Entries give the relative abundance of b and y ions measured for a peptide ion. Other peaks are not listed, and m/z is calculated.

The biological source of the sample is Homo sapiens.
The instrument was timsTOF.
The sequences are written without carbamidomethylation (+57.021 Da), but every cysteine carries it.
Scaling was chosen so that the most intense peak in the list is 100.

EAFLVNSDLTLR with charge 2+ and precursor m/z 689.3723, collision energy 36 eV
201.087 [48] (b2)
288.203 [69] (y2)
348.155 [76] (b3)
389.251 [44] (y3)
461.239 [28] (b4)
502.335 [33] (y4)
560.308 [57] (b5)
617.362 [28] (y5)
704.394 [78] (y6)
818.437 [100] (y7)
917.505 [46] (y8)
1030.589 [14] (y9)
1177.658 [12] (y10)

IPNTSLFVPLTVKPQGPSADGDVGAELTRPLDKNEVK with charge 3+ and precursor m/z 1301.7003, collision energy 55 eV
325.187 [92] (b3)
426.235 [65] (b4)
513.267 [67] (b5)
773.419 [100] (b7)
872.488 [83] (b8)
1516.307 [58] (y29(2+))
1635.947 [19] (b15)

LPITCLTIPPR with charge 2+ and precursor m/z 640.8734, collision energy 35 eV
369.224 [100] (y3)
425.276 [51] (b4)
482.309 [61] (y4)
583.356 [90] (y5)
585.307 [67] (b5)
696.440 [60] (y6)
698.391 [21] (b6)
856.471 [39] (y7)
957.519 [29] (y8)
1070.603 [84] (y9)

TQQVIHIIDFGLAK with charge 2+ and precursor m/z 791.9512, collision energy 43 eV
230.114 [17] (b2)
331.234 [52] (y3)
358.172 [57] (b3)
388.255 [62] (y4)
457.241 [66] (b4)
535.324 [41] (y5)
650.351 [100] (y6)
707.383 [31] (b6)
763.435 [27] (y7)
876.519 [24] (y8)
1013.578 [36] (y9)
1048.579 [21] (b9)
1126.662 [34] (y10)
1225.730 [15] (y11)
1252.668 [17] (b11)

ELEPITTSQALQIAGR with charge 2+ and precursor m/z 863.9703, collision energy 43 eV
232.140 [69] (y2)
303.178 [74] (y3)
372.177 [86] (b3)
416.262 [20] (y4)
469.229 [45] (b4)
544.320 [45] (y5)
582.313 [41] (b5)
657.404 [100] (y6)
683.361 [51] (b6)
728.441 [88] (y7)
784.409 [47] (b7)
856.500 [47] (y8)
871.441 [19] (b8)
943.532 [57] (y9)
1044.580 [69] (y10)
1145.627 [98] (y11)
1183.620 [8] (b11)
1258.711 [8] (y12)
1355.764 [80] (y13)